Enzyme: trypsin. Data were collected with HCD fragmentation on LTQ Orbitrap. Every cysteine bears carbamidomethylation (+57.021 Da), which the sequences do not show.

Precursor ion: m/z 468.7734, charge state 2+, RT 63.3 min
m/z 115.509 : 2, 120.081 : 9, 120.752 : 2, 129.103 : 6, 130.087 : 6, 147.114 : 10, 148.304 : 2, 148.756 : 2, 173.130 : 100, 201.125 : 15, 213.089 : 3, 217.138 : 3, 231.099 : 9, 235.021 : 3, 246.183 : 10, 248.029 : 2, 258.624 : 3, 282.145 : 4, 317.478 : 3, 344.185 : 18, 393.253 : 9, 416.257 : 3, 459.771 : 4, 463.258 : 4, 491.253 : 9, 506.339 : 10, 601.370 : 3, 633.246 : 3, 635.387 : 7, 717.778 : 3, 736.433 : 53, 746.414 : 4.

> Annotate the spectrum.
147.114 y1, 246.183 y2, 393.253 y3, 506.339 y4, 635.387 y5, 736.433 y6, 201.125 b2, 129.103 y1-H2O, 130.087 y1-NH3, 416.257 y7-H2O^2, 173.130 a2, 459.771 prec-H2O^2, 213.089 TE-H2O internal, 231.099 TE internal, 344.185 LTE internal, 491.253 TELF internal, 120.081 Imm-F

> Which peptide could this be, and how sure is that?
SLTELFVK
Probability correct: 0.99
Close rivals: n/a

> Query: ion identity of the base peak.
mz=173.130; ion=a2; description=the first 2 residues (SL), charge 1+, minus CO